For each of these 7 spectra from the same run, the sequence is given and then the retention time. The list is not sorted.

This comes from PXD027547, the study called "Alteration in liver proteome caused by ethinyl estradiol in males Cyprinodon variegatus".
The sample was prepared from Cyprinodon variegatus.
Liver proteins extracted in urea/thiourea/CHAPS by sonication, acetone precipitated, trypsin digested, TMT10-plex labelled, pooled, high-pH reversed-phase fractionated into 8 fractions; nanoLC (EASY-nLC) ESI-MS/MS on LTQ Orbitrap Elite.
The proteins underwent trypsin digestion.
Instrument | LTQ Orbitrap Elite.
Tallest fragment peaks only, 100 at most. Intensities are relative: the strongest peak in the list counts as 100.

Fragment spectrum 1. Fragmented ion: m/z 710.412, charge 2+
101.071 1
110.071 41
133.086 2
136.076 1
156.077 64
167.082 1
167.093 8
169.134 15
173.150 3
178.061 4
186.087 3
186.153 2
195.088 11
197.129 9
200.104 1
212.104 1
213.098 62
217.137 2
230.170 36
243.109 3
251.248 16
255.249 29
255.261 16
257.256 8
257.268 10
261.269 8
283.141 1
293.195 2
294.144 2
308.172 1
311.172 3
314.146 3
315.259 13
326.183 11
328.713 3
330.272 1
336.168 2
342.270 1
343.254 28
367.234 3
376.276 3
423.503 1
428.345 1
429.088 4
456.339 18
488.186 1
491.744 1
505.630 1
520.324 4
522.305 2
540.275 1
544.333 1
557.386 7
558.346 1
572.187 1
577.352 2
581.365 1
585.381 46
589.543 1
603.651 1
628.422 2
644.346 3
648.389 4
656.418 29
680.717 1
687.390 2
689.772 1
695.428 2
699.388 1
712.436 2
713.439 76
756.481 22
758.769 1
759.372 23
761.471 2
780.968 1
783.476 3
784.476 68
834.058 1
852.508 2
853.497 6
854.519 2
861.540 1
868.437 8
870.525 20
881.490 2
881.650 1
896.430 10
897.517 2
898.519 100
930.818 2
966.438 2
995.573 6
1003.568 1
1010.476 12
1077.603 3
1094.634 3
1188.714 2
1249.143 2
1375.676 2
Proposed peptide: [TMT6plex]-ILEAGANPVIGH (prob. 0.99)
Fragment ions: H immonium 110.071, y(1) 156.077, PV-CO internal 169.134, AN internal 186.087, y(2)-H2O 195.088, PV internal 197.129, AGA internal 200.104, NP internal 212.104, y(2) 213.098, whole tag 230.170, GAN internal 243.109, ANP internal 283.141, y(3)-H2O 308.172, NPV internal 311.172, AGAN internal 314.146, a(1) 315.259, y(3) 326.183, b(1) 343.254, PVIG internal 367.234, a(2) 428.345, b(2) 456.339, y(5) 522.305, a(3) 557.386, b(3) 585.381, a(4) 628.422, b(4) 656.418, b(5)-H2O 695.428, b(5) 713.439, a(6) 756.481, b(6) 784.476, a(7) 870.525, b(7)-NH3 881.490, b(7) 898.519, b(8) 995.573, b(9) 1094.634
Retention time: 116.0 min

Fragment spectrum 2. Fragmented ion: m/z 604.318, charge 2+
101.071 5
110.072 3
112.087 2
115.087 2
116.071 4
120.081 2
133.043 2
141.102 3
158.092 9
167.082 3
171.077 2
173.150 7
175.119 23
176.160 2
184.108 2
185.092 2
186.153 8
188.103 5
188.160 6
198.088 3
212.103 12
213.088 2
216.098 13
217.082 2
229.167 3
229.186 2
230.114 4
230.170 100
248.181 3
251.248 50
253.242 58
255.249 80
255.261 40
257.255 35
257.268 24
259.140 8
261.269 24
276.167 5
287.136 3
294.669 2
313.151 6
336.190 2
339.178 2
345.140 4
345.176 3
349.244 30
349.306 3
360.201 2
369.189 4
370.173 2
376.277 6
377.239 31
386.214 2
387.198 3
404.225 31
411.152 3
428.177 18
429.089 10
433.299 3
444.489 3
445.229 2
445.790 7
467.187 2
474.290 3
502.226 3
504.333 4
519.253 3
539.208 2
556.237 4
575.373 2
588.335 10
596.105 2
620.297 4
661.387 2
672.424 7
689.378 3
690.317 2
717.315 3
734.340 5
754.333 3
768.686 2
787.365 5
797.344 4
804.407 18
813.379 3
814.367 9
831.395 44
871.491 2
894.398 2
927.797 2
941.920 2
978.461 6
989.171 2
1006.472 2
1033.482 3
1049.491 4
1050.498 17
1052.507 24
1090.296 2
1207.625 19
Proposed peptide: [TMT6plex]-FPNTN[Deamidated]QTR (prob. 0.99)
Fragment ions: Q immonium 101.071, R-NH3 immonium 112.087, F immonium 120.081, y(1)-NH3 158.092, y(1) 175.119, whole tag 230.170, y(2)-NH3 259.140, y(2) 276.167, PNT internal 313.151, TN[Deamidated]Q internal 345.140, a(1) 349.244, b(1) 377.239, y(3)-H2O 386.214, y(3)-NH3 387.198, y(3) 404.225, PNTN[Deamidated] internal 428.177, b(2) 474.290, y(4)-NH3 502.226, y(4) 519.253, PNTN[Deamidated]Q internal 556.237, b(3) 588.335, y(5) 620.297, a(4) 661.387, b(4) 689.378, y(6)-NH3 717.315, y(6) 734.340, b(5) 804.407, y(7)-H2O 813.379, y(7)-NH3 814.367, y(7) 831.395, precursor 1207.625
Retention time: 66.5 min

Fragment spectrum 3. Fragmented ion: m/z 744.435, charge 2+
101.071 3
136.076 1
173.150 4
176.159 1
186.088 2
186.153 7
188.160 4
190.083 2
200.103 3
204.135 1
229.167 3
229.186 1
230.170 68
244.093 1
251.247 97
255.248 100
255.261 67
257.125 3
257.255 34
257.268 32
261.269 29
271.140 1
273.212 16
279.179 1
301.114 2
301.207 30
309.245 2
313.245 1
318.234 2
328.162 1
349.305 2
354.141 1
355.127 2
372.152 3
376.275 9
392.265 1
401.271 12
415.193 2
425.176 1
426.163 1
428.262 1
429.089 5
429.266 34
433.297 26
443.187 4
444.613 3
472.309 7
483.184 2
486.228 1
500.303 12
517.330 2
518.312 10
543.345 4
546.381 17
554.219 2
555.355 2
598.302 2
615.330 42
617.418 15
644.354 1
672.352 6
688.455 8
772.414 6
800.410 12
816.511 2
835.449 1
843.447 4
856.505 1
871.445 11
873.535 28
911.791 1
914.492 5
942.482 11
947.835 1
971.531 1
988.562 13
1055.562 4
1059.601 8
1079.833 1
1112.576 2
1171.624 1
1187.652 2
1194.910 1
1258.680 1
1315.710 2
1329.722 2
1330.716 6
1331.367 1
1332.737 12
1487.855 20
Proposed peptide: [TMT6plex]-AQAN[Deamidated]GQAALGK[TMT6plex] (prob. 0.99)
Fragment ions: Q immonium 101.071, whole tag 230.170, AN[Deamidated]G internal 244.093, GQA internal 257.125, QAA internal 271.140, a(1) 273.212, N[Deamidated]GQ internal 301.114, b(1) 301.207, GQAA internal 328.162, QAN[Deamidated]G internal 372.152, y(1) 376.275, a(2) 401.271, b(2) 429.266, y(2) 433.297, a(3) 472.309, b(3) 500.303, y(3) 546.381, b(4)-NH3 598.302, b(4) 615.330, y(4) 617.418, a(5) 644.354, b(5) 672.352, y(5) 688.455, a(6) 772.414, b(6) 800.410, y(6) 816.511, a(7) 843.447, y(7)-NH3 856.505, b(7) 871.445, y(7) 873.535, a(8) 914.492, b(8) 942.482, y(8)-NH3 971.531, y(8) 988.562, b(9) 1055.562, y(9) 1059.601, y(10) 1187.652, precursor 1487.855
Retention time: 73.4 min

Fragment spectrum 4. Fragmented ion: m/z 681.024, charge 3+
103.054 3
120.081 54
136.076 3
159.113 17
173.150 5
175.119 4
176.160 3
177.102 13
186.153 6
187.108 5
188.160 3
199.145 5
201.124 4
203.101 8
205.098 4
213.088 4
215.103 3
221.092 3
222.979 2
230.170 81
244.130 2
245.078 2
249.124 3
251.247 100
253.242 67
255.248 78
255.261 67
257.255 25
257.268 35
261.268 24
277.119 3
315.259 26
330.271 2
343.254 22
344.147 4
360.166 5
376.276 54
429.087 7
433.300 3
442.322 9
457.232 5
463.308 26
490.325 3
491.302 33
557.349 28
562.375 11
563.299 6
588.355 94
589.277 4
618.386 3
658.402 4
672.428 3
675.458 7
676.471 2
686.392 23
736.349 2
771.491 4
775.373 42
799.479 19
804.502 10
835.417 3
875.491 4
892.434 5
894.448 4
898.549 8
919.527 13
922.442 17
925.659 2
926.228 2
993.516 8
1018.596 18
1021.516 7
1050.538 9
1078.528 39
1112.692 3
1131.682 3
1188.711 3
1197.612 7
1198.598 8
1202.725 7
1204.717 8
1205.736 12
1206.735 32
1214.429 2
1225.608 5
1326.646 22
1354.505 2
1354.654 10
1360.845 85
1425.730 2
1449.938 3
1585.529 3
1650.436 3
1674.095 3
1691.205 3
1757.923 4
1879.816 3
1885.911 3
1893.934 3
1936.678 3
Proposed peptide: SVGYRPDFVGFEVPDK[TMT6plex] (prob. 0.99)
Fragment ions: F immonium 120.081, Y immonium 136.076, a(2) 159.113, b(2) 187.108, whole tag 230.170, b(3) 244.130, y(1) 376.276, y(2) 491.302, b(5) 563.299, y(3) 588.355, b(7) 775.373, a(8) 894.448, b(8) 922.442, a(9) 993.516, b(9) 1021.516, a(10) 1050.538, b(10) 1078.528, a(11) 1197.612, b(11) 1225.608, a(12) 1326.646, b(12) 1354.654
Retention time: 123.4 min

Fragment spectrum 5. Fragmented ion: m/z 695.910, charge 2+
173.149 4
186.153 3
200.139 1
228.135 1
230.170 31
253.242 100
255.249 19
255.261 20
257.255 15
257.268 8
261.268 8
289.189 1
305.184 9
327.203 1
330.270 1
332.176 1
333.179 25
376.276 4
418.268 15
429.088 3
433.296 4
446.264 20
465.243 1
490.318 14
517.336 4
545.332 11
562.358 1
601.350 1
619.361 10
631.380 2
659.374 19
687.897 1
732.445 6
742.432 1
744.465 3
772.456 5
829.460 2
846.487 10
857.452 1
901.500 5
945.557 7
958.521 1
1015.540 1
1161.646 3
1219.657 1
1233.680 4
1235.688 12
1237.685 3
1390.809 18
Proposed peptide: [TMT6plex]-CIVNLEGGK[TMT6plex] (prob. 0.99)
Fragment ions: whole tag 230.170, a(1) 305.184, IVN internal 327.203, b(1) 333.179, y(1) 376.276, a(2) 418.268, y(2) 433.296, b(2) 446.264, y(3) 490.318, a(3) 517.336, b(3) 545.332, y(4)-H2O 601.350, y(4) 619.361, a(4) 631.380, b(4) 659.374, y(5) 732.445, a(5) 744.465, b(5) 772.456, y(6)-NH3 829.460, y(6) 846.487, b(6) 901.500, y(7) 945.557, b(7) 958.521, b(8) 1015.540, precursor 1390.809
Retention time: 134.7 min

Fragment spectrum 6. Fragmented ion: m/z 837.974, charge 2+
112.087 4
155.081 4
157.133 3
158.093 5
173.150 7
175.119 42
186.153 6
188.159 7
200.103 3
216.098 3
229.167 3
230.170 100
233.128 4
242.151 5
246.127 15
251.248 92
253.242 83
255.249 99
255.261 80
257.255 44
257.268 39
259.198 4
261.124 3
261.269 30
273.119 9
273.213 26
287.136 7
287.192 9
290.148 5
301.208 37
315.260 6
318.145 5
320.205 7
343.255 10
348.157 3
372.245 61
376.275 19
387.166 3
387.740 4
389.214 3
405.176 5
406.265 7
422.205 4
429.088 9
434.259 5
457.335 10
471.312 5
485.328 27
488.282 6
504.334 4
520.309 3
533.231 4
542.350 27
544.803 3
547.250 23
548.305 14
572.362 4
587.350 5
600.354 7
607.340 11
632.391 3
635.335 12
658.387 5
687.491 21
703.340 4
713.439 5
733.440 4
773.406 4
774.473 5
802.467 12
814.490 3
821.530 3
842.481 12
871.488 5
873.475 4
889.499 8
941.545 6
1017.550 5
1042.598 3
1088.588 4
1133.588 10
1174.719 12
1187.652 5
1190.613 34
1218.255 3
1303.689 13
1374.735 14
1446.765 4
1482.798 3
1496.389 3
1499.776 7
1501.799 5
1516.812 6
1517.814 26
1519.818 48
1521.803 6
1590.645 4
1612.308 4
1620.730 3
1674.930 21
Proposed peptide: [TMT6plex]-AAIGPYSQAVVVDR (prob. 0.99)
Fragment ions: R-NH3 immonium 112.087, y(1)-NH3 158.093, y(1) 175.119, whole tag 230.170, AIG internal 242.151, y(2)-NH3 273.119, a(1) 273.213, SQA internal 287.136, y(2) 290.148, b(1) 301.208, GPY internal 318.145, PYS internal 348.157, b(2) 372.245, y(3) 389.214, GPYS internal 405.176, a(3) 457.335, b(3) 485.328, y(4) 488.282, b(4) 542.350, PYSQA internal 547.250, y(5) 587.350, y(6) 658.387, a(6) 774.473, b(6) 802.467, b(7)-H2O 871.488, y(8) 873.475, b(7) 889.499, b(8) 1017.550, b(9) 1088.588, y(10) 1133.588, b(10) 1187.652, y(11) 1190.613, y(12) 1303.689, y(13) 1374.735, b(13)-H2O 1482.798, precursor 1674.930
Retention time: 104.4 min

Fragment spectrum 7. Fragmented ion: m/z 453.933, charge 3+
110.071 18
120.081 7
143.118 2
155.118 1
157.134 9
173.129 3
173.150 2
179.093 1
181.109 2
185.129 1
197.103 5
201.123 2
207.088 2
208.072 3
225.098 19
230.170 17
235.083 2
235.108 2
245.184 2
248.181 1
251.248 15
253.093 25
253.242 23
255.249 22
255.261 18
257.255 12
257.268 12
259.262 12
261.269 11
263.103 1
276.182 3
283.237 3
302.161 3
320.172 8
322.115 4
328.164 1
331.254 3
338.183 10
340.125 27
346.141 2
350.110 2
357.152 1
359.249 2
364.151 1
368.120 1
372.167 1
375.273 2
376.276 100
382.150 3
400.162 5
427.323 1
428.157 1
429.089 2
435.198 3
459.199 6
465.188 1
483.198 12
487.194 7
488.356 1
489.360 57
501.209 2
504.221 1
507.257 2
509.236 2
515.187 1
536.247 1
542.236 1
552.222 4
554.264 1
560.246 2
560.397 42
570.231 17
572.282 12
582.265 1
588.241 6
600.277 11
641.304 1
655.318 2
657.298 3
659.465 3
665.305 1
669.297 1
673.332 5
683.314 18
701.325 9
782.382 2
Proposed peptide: ISHDFTVALK[TMT6plex] (prob. 0.99)
Fragment ions: H immonium 110.071, F immonium 120.081, AL-CO internal 157.134, a(2) 173.129, AL internal 185.129, SH-CO internal 197.103, b(2) 201.123, SH-H2O internal 207.088, SH internal 225.098, whole tag 230.170, DF-CO internal 235.108, y(2)++ 245.184, HD internal 253.093, DF internal 263.103, b(3)-H2O 320.172, SHD-H2O internal 322.115, b(3) 338.183, SHD internal 340.125, DFT-H2O internal 346.141, y(1)-NH3 359.249, DFT internal 364.151, y(1) 376.276, HDF internal 400.162, b(4)-H2O 435.198, SHDF internal 487.194, y(2) 489.360, HDFT internal 501.209, y(3) 560.397, a(5) 572.282, b(5)-H2O 582.265, b(5) 600.277, y(4) 659.465, a(6) 673.332, b(6)-H2O 683.314, b(6) 701.325, b(7)-H2O 782.382
Retention time: 87.5 min